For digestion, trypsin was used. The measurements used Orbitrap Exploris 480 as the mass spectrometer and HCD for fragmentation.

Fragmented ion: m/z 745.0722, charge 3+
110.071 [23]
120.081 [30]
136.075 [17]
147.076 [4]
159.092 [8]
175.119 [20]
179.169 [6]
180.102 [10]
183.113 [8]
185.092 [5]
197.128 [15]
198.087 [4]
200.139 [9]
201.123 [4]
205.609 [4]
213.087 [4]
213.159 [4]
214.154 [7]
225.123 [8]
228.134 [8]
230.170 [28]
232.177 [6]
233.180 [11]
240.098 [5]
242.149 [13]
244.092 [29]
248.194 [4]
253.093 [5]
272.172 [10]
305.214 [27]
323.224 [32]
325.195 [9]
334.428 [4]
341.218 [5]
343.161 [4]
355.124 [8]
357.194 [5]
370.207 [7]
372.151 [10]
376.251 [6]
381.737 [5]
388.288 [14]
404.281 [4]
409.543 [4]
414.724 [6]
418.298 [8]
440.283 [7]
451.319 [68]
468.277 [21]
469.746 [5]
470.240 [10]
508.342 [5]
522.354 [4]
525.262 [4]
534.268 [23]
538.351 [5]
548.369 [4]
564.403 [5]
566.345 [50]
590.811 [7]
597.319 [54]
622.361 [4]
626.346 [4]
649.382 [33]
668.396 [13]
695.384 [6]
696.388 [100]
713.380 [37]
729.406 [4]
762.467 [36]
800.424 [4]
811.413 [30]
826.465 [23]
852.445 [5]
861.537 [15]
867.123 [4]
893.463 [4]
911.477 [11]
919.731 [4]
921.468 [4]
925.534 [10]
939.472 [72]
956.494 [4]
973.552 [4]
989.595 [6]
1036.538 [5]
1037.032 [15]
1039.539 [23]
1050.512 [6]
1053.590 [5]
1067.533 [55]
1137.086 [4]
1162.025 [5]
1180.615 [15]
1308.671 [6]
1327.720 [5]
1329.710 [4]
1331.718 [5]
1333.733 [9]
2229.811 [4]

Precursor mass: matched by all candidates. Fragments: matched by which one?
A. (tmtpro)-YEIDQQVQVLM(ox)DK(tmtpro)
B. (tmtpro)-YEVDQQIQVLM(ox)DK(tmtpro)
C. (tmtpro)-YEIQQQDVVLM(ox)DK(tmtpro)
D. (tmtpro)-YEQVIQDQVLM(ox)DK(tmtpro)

B, sequence (tmtpro)-YEVDQQIQVLM(ox)DK(tmtpro).

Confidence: 0.99
Explained peaks: 451.319 y1; 566.345 y2; 713.380 y3; 357.194 y3^2+; 826.465 y4; 925.534 y5; 1053.590 y6; 468.277 b1; 597.319 b2; 696.388 b3; 811.413 b4; 939.472 b5; 1067.533 b6; 1180.615 b7; 1308.671 b8; 649.382 y3-CH4SO; 325.195 y3-CH4SO^2+; 762.467 y4-CH4SO; 861.537 y5-CH4SO; 989.595 y6-CH4SO; 921.468 b5-H2O; 1050.512 b6-NH3; 440.283 a1; 668.396 a3; 911.477 a5; 1039.539 a6; 200.139 int(QV-CO); 213.159 int(VL); 214.154 int(QI-CO); 228.134 int(QV); 242.149 int(QI); 244.092 int(DQ); 341.218 int(IQV); 343.161 int(VDQ); 370.207 int(QQI); 372.151 int(DQQ); 136.075 immonium Y; 305.214 tag ion